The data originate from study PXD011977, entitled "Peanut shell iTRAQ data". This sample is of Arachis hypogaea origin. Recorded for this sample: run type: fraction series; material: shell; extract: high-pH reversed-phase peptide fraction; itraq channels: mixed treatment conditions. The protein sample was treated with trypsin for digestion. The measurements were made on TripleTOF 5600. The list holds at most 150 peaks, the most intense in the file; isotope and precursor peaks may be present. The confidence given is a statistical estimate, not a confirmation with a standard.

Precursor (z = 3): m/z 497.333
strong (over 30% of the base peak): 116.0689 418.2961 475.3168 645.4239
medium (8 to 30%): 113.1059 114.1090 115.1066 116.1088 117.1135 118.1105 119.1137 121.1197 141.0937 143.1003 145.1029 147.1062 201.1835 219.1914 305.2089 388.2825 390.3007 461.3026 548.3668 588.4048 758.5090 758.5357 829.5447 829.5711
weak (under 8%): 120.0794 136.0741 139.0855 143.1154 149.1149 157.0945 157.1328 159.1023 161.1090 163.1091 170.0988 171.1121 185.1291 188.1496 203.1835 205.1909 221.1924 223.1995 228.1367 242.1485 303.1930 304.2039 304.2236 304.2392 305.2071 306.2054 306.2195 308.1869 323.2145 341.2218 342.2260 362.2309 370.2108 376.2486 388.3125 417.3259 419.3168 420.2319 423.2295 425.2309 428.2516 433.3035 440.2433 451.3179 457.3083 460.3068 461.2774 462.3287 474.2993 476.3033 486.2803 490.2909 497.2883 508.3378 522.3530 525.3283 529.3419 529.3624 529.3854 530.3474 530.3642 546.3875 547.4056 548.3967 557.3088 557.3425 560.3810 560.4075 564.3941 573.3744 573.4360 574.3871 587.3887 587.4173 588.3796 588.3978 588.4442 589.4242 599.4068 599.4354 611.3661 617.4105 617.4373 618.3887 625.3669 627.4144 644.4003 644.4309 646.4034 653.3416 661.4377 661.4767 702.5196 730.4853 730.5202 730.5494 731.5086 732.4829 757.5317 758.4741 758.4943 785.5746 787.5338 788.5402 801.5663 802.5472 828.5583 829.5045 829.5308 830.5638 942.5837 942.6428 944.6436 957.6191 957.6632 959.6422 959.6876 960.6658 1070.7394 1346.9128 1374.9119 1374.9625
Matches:
  [iTRAQ8plex]-IGLGLALK[iTRAQ8plex]P, probability 65%
  [iTRAQ8plex]-LGLGLALK[iTRAQ8plex]P, probability 35%
Mass alone cannot separate the I and L versions.
Measured neutral mass: 1488.977 Da
Fragment ions (first sequence): y2+ 548.3668; y4+ 732.4829; y7++ 508.3378; b1+ 418.2961; b2+ 475.3168; b3+ 588.4048; b4+ 645.4239; b5+ 758.5090; b6+ 829.5447; b7+ 942.6428; b8+ 1374.9119; y3-NH3+ 644.4309; y5-NH3+ 828.5583; b2-H2O+ 457.3083; b4-H2O+ 627.4144; a1+ 390.3007; a3+ 560.4075; internal LA-CO 157.1328; internal GL 171.1121; internal LA 185.1291; internal GLA 242.1485; internal LK[iTRAQ8plex] 546.3875; reporter ion 113.1059; reporter ion 114.1090; reporter ion 115.1066; reporter ion 116.1088; reporter ion 117.1135; reporter ion 118.1105; reporter ion 119.1137; reporter ion 121.1197